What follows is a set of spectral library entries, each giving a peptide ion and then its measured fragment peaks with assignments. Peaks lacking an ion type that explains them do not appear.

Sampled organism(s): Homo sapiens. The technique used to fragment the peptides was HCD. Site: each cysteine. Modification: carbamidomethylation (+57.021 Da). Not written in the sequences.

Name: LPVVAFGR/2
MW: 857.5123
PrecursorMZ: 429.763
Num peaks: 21
120.081 45 immonium F
158.092 27 y(1)-NH3+
169.133 417 int(PV-CO)
171.149 31 int(VV-CO)
175.119 54 y(1)+
183.149 142 a(2)+
197.128 289 int(PV)
199.144 20 int(VV)
211.144 176 b(2)+
215.114 34 y(2)-NH3+
232.140 11 y(2)+
296.197 78 int(PVV)
310.212 59 b(3)+
362.182 42 y(3)-NH3+
367.234 27 int(PVVA)
373.221 373 y(7)++
379.209 93 y(3)+
450.246 380 y(4)+
549.314 999 y(5)+
648.382 568 y(6)+
745.435 229 y(7)+
Chance of being right: 99%

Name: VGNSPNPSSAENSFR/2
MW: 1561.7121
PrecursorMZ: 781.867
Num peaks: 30
120.082 65 immonium F
129.103 225 a(2)+
157.098 63 b(2)+
167.082 114 int(SP-H2O)
175.120 46 y(1)+
185.093 35 int(SP)
202.083 37 int(NS)
212.103 168 int(PN)
330.176 31 a(4)+
331.125 33 int(ENS)
340.159 50 b(4)-H2O+
341.145 47 b(4)-NH3+
358.171 59 b(4)+
409.221 53 y(3)+
497.737 121 y(9)++
506.234 41 y(4)-NH3+
523.264 127 y(4)+
552.250 32 b(6)-NH3+
603.281 57 y(11)++
652.305 108 y(5)+
706.324 33 y(6)-NH3+
723.345 140 y(6)+
810.373 135 y(7)+
897.411 101 y(8)+
976.446 51 y(9)-H2O+
977.443 52 y(9)-NH3+
994.460 999 y(9)+
1091.493 199 y(10)-NH3+
1108.516 139 y(10)+
1205.556 552 y(11)+
Chance of being right: 99%

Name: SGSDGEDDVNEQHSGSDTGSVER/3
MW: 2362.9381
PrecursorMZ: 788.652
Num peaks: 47
102.055 172 immonium E
110.071 209 immonium H
117.066 332 a(2)+
145.061 999 b(2)+
175.071 110 int(SD-CO)
175.119 333 y(1)+
185.055 56 int(SD-H2O)
187.071 195 int(GE)
203.066 192 int(SD)
204.098 159 a(3)+
214.082 146 b(3)-H2O+
232.092 424 b(3)+
242.076 161 int(GSD-H2O)
260.087 161 int(GSD)
302.098 177 int(DGE)
304.160 105 y(2)+
329.108 416 b(4)-H2O+
347.119 428 b(4)+
386.129 192 b(5)-H2O+
404.140 95 b(5)+
417.124 52 int(DGED)
515.175 184 b(6)-H2O+
547.282 112 y(5)+
566.253 243 y(11)++
621.276 128 y(12)-H2O++
648.331 346 y(6)+
686.296 108 y(13)-NH3++
694.802 129 y(13)++
743.310 48 y(14)-NH3++
751.824 675 y(14)++
801.358 414 y(15)++
849.866 98 y(16)-H2O++
850.373 157 y(16)-H2O++ 13C
858.872 420 y(16)++
907.411 314 y(9)+
907.875 186 y(17)-NH3++
916.385 939 y(17)++
971.897 96 y(18)-H2O++
980.905 262 y(18)++
994.442 542 y(10)+
1000.409 100 y(19)-H2O++
1009.417 776 y(19)++
1066.931 400 y(20)++
1101.935 48 y(21)-NH3++
1110.445 149 y(21)++
1131.502 244 y(11)+
1259.547 101 y(12)+
Chance of being right: 99%

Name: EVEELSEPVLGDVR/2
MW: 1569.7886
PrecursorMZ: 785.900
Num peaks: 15
201.123 254 a(2)+
211.107 43 b(2)-H2O+
229.118 102 b(2)+
241.082 174 int(EE-H2O)
259.093 348 int(EE)
274.187 401 y(2)+
340.150 190 b(3)-H2O+
358.160 83 b(3)+
469.192 82 b(4)-H2O+
559.320 92 y(5)+
755.445 999 y(7)+
884.480 204 y(8)+
971.516 867 y(9)+
1084.598 193 y(10)+
1213.651 58 y(11)+
Chance of being right: 99%